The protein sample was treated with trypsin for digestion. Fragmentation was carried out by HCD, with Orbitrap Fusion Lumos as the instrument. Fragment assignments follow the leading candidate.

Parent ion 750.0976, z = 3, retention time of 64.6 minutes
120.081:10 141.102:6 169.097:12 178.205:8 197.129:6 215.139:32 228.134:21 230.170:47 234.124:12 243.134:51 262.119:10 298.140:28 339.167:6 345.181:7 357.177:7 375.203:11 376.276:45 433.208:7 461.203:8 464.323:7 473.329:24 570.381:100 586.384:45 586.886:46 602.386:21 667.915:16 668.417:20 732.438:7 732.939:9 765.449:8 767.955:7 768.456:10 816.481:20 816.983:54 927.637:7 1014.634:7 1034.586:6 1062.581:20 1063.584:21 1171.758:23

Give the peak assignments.
- y1 +K[TMT6plex], 376.28
- y2 +P, 473.33
- y3 +P, 570.38
- y4 +K[TMT6plex], 927.64
- y4²⁺, 464.32
- y6 +PF, 1171.76
- y6²⁺, 586.38
- y7²⁺ +Y, 667.92
- y8²⁺ +E, 732.44
- y9²⁺ +A, 767.96
- y10²⁺ +P, 816.48
- b2 +IE, 243.13
- a2, 215.14
- internal PA-CO, 141.10
- internal PA, 169.10
- internal IN, 228.13
- internal NF-CO, 234.12
- internal NF, 262.12
- internal PAE, 298.14
- internal EIN-H2O, 339.17
- internal EIN, 357.18
- internal INF, 375.20
- internal PAEY, 461.20
- internal PFK[TMT6plex], 602.39
- internal YPFK[TMT6plex], 765.45
- F immonium, 120.08
- tag ion, 230.17
- y6²⁺ isotope, 586.89
- y7²⁺ isotope, 668.42
- y8²⁺ isotope, 732.94
- y9²⁺ isotope, 768.46

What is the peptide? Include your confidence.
{"IEINFPAEYPFK[TMT6plex]PPK[TMT6plex]": 0.99}

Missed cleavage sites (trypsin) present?
Zero missed sites.

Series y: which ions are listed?
y1, y2, y3, y4, y6, y7, y8, y9 and y10.

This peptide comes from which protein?
Ubiquitin-conjugating enzyme E2 L3 (Ube2l3, P68037), residues 53 to 67.